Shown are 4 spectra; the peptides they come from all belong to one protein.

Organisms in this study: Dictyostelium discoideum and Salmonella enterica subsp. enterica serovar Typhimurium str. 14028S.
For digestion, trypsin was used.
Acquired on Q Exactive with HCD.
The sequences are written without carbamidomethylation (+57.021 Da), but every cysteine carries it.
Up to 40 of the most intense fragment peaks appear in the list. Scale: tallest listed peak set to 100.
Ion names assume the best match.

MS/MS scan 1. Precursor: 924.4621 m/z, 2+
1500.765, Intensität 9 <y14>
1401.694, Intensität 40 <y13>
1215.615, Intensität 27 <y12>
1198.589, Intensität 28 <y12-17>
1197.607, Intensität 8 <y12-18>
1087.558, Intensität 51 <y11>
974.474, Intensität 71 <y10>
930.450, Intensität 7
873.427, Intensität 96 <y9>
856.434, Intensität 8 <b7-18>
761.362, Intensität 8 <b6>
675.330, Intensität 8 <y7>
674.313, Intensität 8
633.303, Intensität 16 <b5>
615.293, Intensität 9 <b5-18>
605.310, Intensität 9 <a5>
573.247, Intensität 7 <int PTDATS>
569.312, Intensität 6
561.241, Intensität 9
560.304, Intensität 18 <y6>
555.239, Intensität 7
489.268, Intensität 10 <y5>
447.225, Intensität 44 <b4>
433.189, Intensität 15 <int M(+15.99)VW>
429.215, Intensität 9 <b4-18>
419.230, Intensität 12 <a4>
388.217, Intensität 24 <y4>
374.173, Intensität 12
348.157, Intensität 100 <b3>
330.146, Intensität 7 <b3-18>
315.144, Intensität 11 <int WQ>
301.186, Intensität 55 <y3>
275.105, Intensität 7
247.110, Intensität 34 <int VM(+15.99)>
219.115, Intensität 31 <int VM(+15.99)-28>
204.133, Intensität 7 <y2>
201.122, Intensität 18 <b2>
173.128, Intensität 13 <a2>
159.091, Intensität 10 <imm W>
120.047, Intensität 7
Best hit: TVM(+15.99)VWQLTPTDATSPGK [99%]

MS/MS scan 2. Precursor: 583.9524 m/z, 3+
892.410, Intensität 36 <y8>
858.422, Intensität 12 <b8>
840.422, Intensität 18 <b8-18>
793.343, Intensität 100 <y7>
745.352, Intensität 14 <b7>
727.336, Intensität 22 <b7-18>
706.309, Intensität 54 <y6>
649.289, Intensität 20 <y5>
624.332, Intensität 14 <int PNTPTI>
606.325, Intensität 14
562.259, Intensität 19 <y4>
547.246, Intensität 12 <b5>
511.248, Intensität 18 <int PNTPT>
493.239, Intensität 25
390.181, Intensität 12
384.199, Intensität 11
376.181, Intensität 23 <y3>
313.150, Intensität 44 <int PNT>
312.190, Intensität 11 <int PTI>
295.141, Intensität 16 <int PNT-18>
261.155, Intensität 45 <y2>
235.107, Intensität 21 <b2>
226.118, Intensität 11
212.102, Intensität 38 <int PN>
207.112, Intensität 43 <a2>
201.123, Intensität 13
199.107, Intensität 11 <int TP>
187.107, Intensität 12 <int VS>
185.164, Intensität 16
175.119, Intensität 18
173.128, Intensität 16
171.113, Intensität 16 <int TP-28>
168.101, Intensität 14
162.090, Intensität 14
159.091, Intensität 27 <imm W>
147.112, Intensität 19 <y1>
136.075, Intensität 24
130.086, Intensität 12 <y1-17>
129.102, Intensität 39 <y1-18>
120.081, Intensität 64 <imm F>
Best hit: FSPNTPTIVSGSWDNK [99%]

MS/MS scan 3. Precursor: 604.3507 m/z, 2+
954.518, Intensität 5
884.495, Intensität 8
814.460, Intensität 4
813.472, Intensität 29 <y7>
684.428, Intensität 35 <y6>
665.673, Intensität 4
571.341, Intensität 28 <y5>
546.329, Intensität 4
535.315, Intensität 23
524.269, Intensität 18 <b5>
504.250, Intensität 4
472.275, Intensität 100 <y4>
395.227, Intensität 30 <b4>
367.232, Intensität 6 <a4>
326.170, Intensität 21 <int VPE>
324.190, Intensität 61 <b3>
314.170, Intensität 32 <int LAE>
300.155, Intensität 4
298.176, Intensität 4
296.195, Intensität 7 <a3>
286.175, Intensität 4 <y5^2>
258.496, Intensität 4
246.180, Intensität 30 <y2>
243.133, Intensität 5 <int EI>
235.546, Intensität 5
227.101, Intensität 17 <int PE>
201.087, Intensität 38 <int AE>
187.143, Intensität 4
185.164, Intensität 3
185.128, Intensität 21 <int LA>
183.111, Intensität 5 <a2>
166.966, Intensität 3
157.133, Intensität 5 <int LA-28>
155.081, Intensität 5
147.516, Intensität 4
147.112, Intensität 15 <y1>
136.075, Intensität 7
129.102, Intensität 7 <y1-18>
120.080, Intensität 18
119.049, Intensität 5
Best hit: (-17.03)-QVLAEIVPEVK [99%]

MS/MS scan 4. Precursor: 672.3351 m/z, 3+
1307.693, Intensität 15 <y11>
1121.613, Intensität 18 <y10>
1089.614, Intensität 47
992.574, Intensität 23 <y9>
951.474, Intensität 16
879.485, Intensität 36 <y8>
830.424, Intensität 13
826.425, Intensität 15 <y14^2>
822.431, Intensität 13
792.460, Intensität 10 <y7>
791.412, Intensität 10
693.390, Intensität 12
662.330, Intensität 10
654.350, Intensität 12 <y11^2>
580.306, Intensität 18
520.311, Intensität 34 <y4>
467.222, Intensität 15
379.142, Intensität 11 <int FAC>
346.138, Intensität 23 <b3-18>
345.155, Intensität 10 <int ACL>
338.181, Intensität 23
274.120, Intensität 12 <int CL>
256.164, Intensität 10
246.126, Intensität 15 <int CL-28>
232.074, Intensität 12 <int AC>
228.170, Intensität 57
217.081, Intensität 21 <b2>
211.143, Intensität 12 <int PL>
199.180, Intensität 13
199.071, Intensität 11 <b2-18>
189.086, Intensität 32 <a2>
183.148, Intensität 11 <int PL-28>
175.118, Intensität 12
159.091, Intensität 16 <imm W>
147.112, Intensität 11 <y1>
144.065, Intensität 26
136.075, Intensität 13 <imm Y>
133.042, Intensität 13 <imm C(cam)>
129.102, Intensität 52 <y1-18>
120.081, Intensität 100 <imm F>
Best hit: DTFACLWELSSGKPLYK [99%]

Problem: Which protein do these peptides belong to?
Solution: Small ribosomal subunit protein RACK1 (gpbB, P46800, Dictyostelium discoideum).

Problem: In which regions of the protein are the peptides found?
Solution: TVMVWQLTPTDATSPGK (45-61), FSPNTPTIVSGSWDNK (164-179), DTFACLWELSSGKPLYK (219-235), QVLAEIVPEVK (271-281).

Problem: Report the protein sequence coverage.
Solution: The peptides cover 61 of the 329 residues, i.e. 19%.